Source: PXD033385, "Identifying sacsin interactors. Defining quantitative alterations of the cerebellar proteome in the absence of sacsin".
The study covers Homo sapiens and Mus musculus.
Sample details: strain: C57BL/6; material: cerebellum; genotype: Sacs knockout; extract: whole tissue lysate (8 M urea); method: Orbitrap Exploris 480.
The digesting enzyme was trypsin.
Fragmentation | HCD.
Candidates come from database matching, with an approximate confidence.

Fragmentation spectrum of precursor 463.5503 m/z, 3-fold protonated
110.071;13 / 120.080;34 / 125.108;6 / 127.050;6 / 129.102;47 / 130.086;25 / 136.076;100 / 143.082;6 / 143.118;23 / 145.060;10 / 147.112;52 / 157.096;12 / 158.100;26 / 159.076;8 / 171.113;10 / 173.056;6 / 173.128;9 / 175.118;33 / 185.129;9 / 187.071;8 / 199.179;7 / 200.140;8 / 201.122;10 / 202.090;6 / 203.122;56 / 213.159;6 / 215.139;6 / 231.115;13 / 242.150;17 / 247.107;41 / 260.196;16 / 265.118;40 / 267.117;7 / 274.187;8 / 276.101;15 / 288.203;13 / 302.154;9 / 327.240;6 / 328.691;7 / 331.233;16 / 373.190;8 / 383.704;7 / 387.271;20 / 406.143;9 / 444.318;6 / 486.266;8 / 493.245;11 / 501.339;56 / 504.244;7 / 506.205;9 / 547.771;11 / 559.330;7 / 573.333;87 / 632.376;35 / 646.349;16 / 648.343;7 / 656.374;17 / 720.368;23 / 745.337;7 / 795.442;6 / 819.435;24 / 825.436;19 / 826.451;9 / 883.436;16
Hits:
1. MVSGMYM(ox)GELVR (near certain)
PTMs: oxidation on M7; Precursor mass error: -0.5 ppm; Matched intensity: 36%; Protein: Hexokinase-1 (Hk1, P17710); Precursor neutral mass: 1387.629 Da; Stretches of unproven order: M1-V2, S3-M5, G8-E9
Assigned peaks: 136.076 is immonium Y, 573.333 is y5, 203.122 is a2, 175.118 is y1, 819.435 is y7-CH4SO, 720.368 is y6, 387.271 is y3, 656.374 is y6-CH4SO, 883.436 is y7, 276.101 is int. SGM, 231.115 is b2, 506.205 is b5, 274.187 is y2